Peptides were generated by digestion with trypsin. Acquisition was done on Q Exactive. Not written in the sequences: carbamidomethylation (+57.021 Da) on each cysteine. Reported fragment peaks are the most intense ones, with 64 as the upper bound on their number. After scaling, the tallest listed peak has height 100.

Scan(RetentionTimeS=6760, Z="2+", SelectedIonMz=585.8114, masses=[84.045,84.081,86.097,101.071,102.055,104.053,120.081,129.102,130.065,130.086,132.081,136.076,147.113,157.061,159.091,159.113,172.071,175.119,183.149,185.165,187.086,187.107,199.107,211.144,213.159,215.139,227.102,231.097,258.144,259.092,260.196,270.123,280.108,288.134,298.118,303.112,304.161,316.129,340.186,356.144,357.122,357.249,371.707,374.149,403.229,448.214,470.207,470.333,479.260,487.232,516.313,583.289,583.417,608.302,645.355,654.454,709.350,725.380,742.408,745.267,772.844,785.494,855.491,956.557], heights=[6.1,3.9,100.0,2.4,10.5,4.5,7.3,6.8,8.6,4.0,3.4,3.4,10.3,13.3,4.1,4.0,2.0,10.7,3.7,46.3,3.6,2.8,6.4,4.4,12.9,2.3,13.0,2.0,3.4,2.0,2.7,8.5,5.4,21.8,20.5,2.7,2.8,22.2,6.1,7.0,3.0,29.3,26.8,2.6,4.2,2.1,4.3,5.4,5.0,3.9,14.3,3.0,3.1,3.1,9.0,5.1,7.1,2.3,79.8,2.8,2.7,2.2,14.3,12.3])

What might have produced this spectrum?
#1 EWLPELVER (99%)

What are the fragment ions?
175.12 y1, 304.16 y2, 403.23 y3, 516.31 y4, 645.36 y5, 742.41 y6, 371.71 y6++, 855.49 y7, 316.13 b2, 725.38 y6-NH3, 298.12 b2-H2O, 102.06 a1, 288.13 a2, 183.15 internal LP-CO, 199.11 internal PE-CO, 211.14 internal LP, 227.10 internal PE, 340.19 internal LPE, 84.05 imm E-H2O, 86.10 imm L/I, 159.09 imm W
Likely interfering peptide: LVGNMALLPLK, 2+, precursor 584.86. Ions: 147.11 y1, 213.16 b2, 260.20 y2, 357.25 y3, 470.33 y4, 583.42 y5, 654.45 y6, 785.49 y7, 956.56 y9